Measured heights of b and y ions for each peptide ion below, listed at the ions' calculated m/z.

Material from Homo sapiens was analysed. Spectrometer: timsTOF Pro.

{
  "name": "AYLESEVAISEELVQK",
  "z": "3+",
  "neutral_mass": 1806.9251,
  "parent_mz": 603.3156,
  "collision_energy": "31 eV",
  "mass_to_charge": [477.234, 487.324, 616.366, 693.309, 745.409, 792.377, 832.441, 863.415, 945.525, 1016.562],
  "intensity": [52, 48, 42, 36, 61, 37, 100, 39, 13, 37],
  "label": ["b4", "y4", "y5", "b6", "y6", "b7", "y7", "b8", "y8", "y9"]
}

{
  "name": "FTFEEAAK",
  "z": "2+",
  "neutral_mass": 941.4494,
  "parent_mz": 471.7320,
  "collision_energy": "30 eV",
  "mass_to_charge": [249.123, 289.187, 418.230, 547.272, 694.341, 795.388, 796.351],
  "intensity": [63, 59, 28, 86, 84, 100, 32],
  "label": ["b2", "y3", "y4", "y5", "y6", "y7", "b7"]
}

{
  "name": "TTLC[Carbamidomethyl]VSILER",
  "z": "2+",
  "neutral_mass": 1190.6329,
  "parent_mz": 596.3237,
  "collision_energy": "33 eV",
  "mass_to_charge": [417.246, 530.330, 617.362, 716.430, 876.461, 989.545, 1090.593],
  "intensity": [24, 36, 100, 41, 56, 46, 13],
  "label": ["y3", "y4", "y5", "y6", "y7", "y8", "y9"]
}

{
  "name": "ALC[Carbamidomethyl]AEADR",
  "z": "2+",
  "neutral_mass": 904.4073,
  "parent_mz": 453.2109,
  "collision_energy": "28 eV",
  "mass_to_charge": [290.146, 345.159, 361.183, 490.226, 545.239, 561.263, 616.276, 721.293, 731.303, 834.377],
  "intensity": [19, 16, 35, 40, 12, 99, 22, 100, 22, 15],
  "label": ["y2", "b3", "y3", "y4", "b5", "y5", "b6", "y6", "b7", "y7"]
}

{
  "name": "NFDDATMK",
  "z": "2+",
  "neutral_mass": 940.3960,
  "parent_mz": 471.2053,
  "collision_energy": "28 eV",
  "mass_to_charge": [278.153, 379.201, 450.238, 565.265, 680.292, 827.360],
  "intensity": [52, 80, 74, 57, 100, 50],
  "label": ["y2", "y3", "y4", "y5", "y6", "y7"]
}

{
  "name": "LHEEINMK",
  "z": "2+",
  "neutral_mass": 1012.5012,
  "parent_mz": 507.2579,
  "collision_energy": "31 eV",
  "mass_to_charge": [251.150, 278.153, 380.193, 392.196, 505.280, 509.235, 622.320, 634.323, 736.362, 763.365, 900.424],
  "intensity": [65, 31, 29, 34, 18, 38, 25, 55, 27, 100, 31],
  "label": ["b2", "y2", "b3", "y3", "y4", "b4", "b5", "y5", "b6", "y6", "y7"]
}

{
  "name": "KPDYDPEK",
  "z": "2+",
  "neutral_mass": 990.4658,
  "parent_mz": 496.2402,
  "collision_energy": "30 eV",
  "mass_to_charge": [373.208, 619.272, 651.298, 716.325, 766.325, 845.368, 863.378],
  "intensity": [92, 39, 56, 100, 63, 34, 65],
  "label": ["y3", "b5", "y5", "b6", "y6", "b7", "y7"]
}

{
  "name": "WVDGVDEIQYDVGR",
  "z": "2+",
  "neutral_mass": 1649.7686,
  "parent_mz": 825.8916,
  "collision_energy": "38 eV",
  "mass_to_charge": [331.209, 557.272, 609.299, 672.299, 737.358, 850.442, 979.484, 1094.511, 1193.580, 1250.601, 1365.628],
  "intensity": [67, 49, 31, 21, 100, 34, 44, 80, 17, 15, 49],
  "label": ["y3", "b5", "y5", "b6", "y6", "y7", "y8", "y9", "y10", "y11", "y12"]
}

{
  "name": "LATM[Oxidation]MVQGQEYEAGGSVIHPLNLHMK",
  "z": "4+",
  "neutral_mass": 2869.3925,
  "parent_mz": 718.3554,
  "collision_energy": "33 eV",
  "mass_to_charge": [415.212, 433.212, 528.296, 564.252, 601.347, 644.863, 663.320, 673.374, 701.885, 737.403, 755.423, 791.379, 801.925, 848.400, 852.476, 883.456, 947.978, 976.459, 989.535, 1040.518, 1102.619, 1105.502, 1201.687, 1293.119],
  "intensity": [66, 52, 38, 56, 15, 54, 63, 100, 43, 98, 21, 60, 57, 32, 71, 69, 55, 37, 25, 55, 41, 30, 28, 31],
  "label": ["y3", "b4", "y4", "b5", "y10^2", "y11^2", "b6", "y12^2", "y13^2", "y14^2", "y6", "b7", "y15^2", "b8", "y7", "y16^2", "y17^2", "b9", "y8", "y19^2", "y9", "b10", "y10", "y23^2"]
}

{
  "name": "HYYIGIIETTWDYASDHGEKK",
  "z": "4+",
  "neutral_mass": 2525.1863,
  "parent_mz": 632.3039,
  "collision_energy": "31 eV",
  "mass_to_charge": [461.272, 464.193, 575.262, 598.331, 634.298, 668.302, 713.358, 718.826, 747.382, 769.350, 800.390, 833.871, 860.466, 871.427, 890.413, 989.509, 1034.490, 1090.557, 1149.517, 1436.644],
  "intensity": [43, 66, 68, 63, 53, 92, 57, 75, 100, 83, 60, 72, 53, 86, 44, 7, 30, 37, 46, 31],
  "label": ["y4", "b3", "y10^2", "y5", "b5", "y11^2", "y6", "y12^2", "b6", "y13^2", "y7", "y14^2", "b7", "y8", "y15^2", "b8", "y9", "b9", "y10", "y12"]
}

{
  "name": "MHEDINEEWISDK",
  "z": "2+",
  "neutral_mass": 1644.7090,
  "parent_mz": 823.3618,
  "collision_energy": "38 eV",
  "mass_to_charge": [269.107, 349.172, 398.149, 462.256, 513.176, 626.260, 648.335, 740.303, 906.420, 998.388, 1020.463, 1133.547, 1248.574, 1297.552, 1377.617, 1514.676],
  "intensity": [39, 88, 96, 73, 100, 66, 63, 55, 59, 55, 75, 50, 17, 35, 64, 58],
  "label": ["b2", "y3", "b3", "y4", "b4", "b5", "y5", "b6", "y7", "b8", "y8", "y9", "y10", "b10", "y11", "y12"]
}

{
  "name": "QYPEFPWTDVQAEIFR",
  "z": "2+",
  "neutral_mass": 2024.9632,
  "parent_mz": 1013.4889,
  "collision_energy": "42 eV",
  "mass_to_charge": [292.129, 518.225, 635.351, 665.293, 763.410, 1078.553, 1361.685, 1508.753],
  "intensity": [77, 100, 96, 59, 44, 48, 83, 39],
  "label": ["b2", "b4", "y5", "b5", "y6", "y9", "y11", "y12"]
}

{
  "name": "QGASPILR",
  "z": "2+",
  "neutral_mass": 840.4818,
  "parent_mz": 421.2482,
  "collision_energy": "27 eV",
  "mass_to_charge": [257.124, 288.203, 344.156, 401.287, 498.340, 554.293, 585.372, 656.409, 667.377, 713.430],
  "intensity": [6, 14, 4, 34, 100, 4, 27, 52, 5, 57],
  "label": ["b3", "y2", "b4", "y3", "y4", "b6", "y5", "y6", "b7", "y7"]
}